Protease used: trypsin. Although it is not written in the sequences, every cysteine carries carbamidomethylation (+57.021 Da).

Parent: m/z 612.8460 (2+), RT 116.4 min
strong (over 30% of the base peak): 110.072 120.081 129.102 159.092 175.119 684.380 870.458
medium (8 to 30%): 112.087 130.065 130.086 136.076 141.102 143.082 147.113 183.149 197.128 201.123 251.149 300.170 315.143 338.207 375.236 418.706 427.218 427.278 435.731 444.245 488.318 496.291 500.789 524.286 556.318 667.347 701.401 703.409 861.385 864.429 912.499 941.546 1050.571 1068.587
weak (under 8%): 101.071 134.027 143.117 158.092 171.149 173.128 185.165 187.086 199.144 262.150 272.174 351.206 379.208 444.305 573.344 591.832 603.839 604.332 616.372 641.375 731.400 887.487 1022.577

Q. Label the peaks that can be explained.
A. y1 = 175.12, y3 = 444.31, y4 = 573.34, y5 = 701.40, y5^2+ = 351.21, y6 = 887.49, y6^2+ = 444.25, y7^2+ = 500.79, b3 = 338.21, b4 = 524.29, b8 = 1050.57, y1-17 = 158.09, y3-17 = 427.28, y4-17 = 556.32, y5-17 = 684.38, y6-17 = 870.46, y6-17^2+ = 435.73, a2 = 197.13, a4 = 496.29, a8 = 1022.58, prec-18^2+ = 603.84, prec-17^2+ = 604.33, internal-LW-28 = 272.17, internal-LW = 300.17, internal-WQ = 315.14, imm. Q = 101.07, imm. R-17 = 112.09, imm. W = 159.09

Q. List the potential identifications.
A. [Gln->pyro-Glu]-QLLWQELRR 99%

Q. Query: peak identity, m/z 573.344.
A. m/z 573.344 is due to y4, that is, the last 4 residues (ELRR), charge 1+.

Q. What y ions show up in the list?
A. y1, y3, y4, y5, y6 and y7.